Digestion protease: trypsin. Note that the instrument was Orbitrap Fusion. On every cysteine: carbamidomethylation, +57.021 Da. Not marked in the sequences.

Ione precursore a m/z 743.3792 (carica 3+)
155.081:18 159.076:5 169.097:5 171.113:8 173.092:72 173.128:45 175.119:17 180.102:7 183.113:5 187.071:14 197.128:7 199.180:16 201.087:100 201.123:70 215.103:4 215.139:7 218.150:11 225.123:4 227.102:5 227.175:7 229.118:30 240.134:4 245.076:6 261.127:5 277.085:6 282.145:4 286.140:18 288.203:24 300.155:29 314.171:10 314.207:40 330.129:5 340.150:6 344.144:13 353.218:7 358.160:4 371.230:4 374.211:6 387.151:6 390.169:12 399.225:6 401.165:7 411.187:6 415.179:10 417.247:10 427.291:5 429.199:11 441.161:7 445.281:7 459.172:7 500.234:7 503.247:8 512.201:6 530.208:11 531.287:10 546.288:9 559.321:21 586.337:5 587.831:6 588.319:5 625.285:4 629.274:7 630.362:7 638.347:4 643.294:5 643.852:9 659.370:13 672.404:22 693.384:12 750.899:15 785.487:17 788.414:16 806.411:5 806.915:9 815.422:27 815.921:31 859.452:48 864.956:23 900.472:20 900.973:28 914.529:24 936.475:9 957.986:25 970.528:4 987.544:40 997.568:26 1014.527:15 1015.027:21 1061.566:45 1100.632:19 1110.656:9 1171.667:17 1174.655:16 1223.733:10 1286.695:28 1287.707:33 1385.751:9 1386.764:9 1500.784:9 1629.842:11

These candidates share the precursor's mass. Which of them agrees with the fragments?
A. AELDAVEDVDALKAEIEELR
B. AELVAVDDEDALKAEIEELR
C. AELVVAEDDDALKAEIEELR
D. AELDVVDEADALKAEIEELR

A = AELDAVEDVDALKAEIEELR.

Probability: 0.99
Peak identities:
DA-CO internal: 159.08
AV internal: 171.11
a2: 173.09
y1: 175.12
DA internal: 187.07
b2: 201.09
LD-CO internal: 201.12
DV internal: 215.10
LD internal: 229.12
ED internal: 245.08
DAV internal: 286.14
y2: 288.20
LDA internal: 300.16
b3: 314.17
DVD internal: 330.13
ELD-H2O internal: 340.15
VED internal: 344.14
ELD internal: 358.16
LDAV internal: 399.23
DVDA internal: 401.17
b4-H2O: 411.19
DAVE internal: 415.18
y3: 417.25
b4: 429.20
EDVD internal: 459.17
b5: 500.23
y4: 546.29
y10++: 586.34
y11++: 643.85
y5: 659.37
y12++: 693.38
y13++: 750.90
y6: 788.41
y14-H2O++: 806.41
y14-H2O++ iso1: 806.92
y14++: 815.42
y14++ iso1: 815.92
y7: 859.45
y15++: 864.96
y16++: 900.47
y16++ iso1: 900.97
y17++: 957.99
y8-NH3: 970.53
y8: 987.54
y18++: 1014.53
y18++ iso1: 1015.03
y9: 1100.63
y10: 1171.67
y11: 1286.70
y11 iso1: 1287.71
y12: 1385.75
y12 iso1: 1386.76
y13: 1500.78
y14: 1629.84